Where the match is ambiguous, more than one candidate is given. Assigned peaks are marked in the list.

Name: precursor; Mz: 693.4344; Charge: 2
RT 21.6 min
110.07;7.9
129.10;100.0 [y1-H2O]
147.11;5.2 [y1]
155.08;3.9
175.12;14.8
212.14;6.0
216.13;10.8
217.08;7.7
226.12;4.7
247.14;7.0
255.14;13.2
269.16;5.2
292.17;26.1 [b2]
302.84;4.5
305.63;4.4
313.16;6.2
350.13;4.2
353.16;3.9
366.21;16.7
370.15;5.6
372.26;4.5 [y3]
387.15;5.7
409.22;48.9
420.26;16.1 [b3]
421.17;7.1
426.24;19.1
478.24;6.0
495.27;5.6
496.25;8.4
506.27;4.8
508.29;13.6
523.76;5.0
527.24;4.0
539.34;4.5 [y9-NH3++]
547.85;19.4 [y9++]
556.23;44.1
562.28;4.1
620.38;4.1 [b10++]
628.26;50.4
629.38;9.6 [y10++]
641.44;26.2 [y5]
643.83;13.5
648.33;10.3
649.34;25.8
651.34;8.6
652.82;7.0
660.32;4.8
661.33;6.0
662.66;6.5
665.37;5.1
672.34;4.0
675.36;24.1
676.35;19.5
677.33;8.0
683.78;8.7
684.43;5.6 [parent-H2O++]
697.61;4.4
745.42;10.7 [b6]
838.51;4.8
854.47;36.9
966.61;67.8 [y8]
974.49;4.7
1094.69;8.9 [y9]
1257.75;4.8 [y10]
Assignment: KYKPLDLRPKK (99%)
Mods: none; Precursor error: -0.9 ppm; Matched intensity: 36%; Bond coverage: 6 of 10; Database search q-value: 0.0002; From protein: Large ribosomal subunit protein uL29 (Rpl35, Q6ZWV7); Protein positions: 77-87; Stretches of unproven order: P4-D6, L7-R8, P9-K10

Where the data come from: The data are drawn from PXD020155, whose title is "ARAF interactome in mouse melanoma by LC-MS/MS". The analysed material came from Mus musculus. The sample: strain: NRAS-mutated mouse melanoma cells; material: cultured melanoma cells; medium: HAM F-12 with 10% fetal bovine serum; extract: anti-ARAF immunoprecipitation, on-bead tryptic digest. Proteins were digested with trypsin. Mass spectrometer Q Exactive HF-X, fragmentation HCD.